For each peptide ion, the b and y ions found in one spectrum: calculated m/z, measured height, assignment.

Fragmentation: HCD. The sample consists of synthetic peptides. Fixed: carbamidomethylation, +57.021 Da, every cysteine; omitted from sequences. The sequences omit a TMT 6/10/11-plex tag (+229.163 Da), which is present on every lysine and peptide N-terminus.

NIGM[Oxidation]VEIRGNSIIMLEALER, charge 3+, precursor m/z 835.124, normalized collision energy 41
(175.119,100) <y1>
(304.162,8) <y2>
(344.213,54) <b1>
(417.246,7) <y3>
(457.297,24) <b2>
(488.283,62) <y4>
(514.319,24) <b3>
(617.325,13) <y5>
(661.354,13) <b4>
(708.877,7) <b11 2+>
(730.409,22) <y6>
(751.411,12) <y13 2+>
(760.422,6) <b5>
(765.419,14) <b12 2+>
(807.953,76) <y14 2+>
(821.961,12) <b13 2+>
(861.450,39) <y7>
(872.475,10) <y15 2+>
(887.481,13) <b14 2+>
(889.465,14) <b6>
(922.009,15) <y16 2+>
(974.534,44) <y8>
(1008.545,7) <b16 2+>
(1087.618,17) <y9>
(1174.650,16) <y10>
(1288.693,8) <y11>
(1345.714,34) <y12>

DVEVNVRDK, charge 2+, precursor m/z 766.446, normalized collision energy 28
(345.197,19) <b1>
(376.276,55) <y1>
(444.266,7) <b2>
(480.295,14) <y6 2+>
(491.303,6) <y2>
(521.298,3) <b7 2+>
(544.817,3) <y7 2+>
(573.308,12) <b3>
(578.812,22) <b8 2+>
(594.351,100) <y8 2+>
(672.377,6) <b4>
(786.419,4) <b5>
(860.515,6) <y5>
(959.584,9) <y6>
(1088.626,3) <y7>
(1156.616,22) <b8>
(1187.695,6) <y8>

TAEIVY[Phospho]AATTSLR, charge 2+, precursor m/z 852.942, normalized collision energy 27
(175.119,70) <y1>
(288.203,15) <y2>
(331.218,49) <b1>
(375.235,37) <y3>
(402.255,37) <b2>
(476.283,23) <y4>
(531.298,100) <b3>
(577.330,19) <y5>
(644.382,52) <b4>
(648.367,10) <y6>
(719.405,16) <y7>
(743.450,35) <b5>
(962.434,21) <y8>
(986.480,15) <b6>
(1057.517,10) <b7>
(1061.503,30) <y9>
(1128.554,20) <b8>
(1174.587,41) <y10>
(1229.602,9) <b9>
(1303.629,13) <y11>
(1374.667,21) <y12>

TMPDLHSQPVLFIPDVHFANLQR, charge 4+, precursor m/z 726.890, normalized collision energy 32
(175.119,10) <y1>
(303.178,3) <y2>
(331.218,3) <b1>
(416.262,3) <y3>
(443.238,54) <y7 2+>
(462.258,11) <b2>
(462.744,36) <b6 2+>
(492.772,59) <y8 2+>
(506.260,36) <b7 2+>
(530.305,11) <y4>
(550.286,2) <y9 2+>
(570.289,66) <b8 2+>
(589.330,3) <y15 3+>
(598.812,72) <y10 2+>
(601.342,44) <y5>
(618.816,12) <b9 2+>
(655.354,14) <y11 2+>
(668.350,47) <b10 2+>
(674.338,100) <b4>
(706.713,6) <y18 3+>
(719.717,8) <b17 3+>
(724.892,75) <b11 2+>
(728.888,7) <y12 2+>
(744.408,15) <y19 3+>
(748.410,87) <y6>
(768.740,2) <b18 3+>
(785.430,17) <y13 2+>
(787.422,50) <b5>
(792.419,2) <b19 3+>
(798.426,80) <b12 2+>
(830.433,1) <b20 3+>
(834.965,2) <y14 2+>
(854.968,37) <b13 2+>
(883.491,28) <y15 2+>
(885.469,31) <y7>
(924.481,10) <b6>
(947.520,1) <y16 2+>
(961.008,17) <b15 2+>
(984.537,11) <y8>
(991.036,6) <y17 2+>
(1010.542,6) <b16 2+>
(1011.513,8) <b7>
(1099.564,8) <y9>
(1139.572,12) <b8>
(1196.617,92) <y10>
(1309.701,8) <y11>
(1456.770,7) <y12>
(1569.854,3) <y13>

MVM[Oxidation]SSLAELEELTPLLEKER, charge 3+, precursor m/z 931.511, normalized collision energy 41
(175.119,34) <y1>
(304.162,28) <y2>
(331.213,16) <y3 2+>
(361.211,80) <b1>
(452.277,5) <y5 2+>
(460.279,67) <b2>
(508.819,5) <y6 2+>
(557.345,56) <y7 2+>
(607.315,19) <b3>
(607.869,16) <y8 2+>
(661.419,28) <y3>
(664.411,9) <y9 2+>
(694.347,15) <b4>
(728.932,11) <y10 2+>
(781.379,45) <b5>
(790.462,13) <y4>
(793.454,7) <y11 2+>
(894.463,32) <b6>
(903.546,17) <y5>
(965.500,21) <b7>
(1016.630,10) <y6>
(1094.542,32) <b8>
(1113.683,100) <y7>
(1207.626,6) <b9>
(1214.731,32) <y8>
(1327.815,14) <y9>
(1456.857,8) <y10>
(1585.900,6) <y11>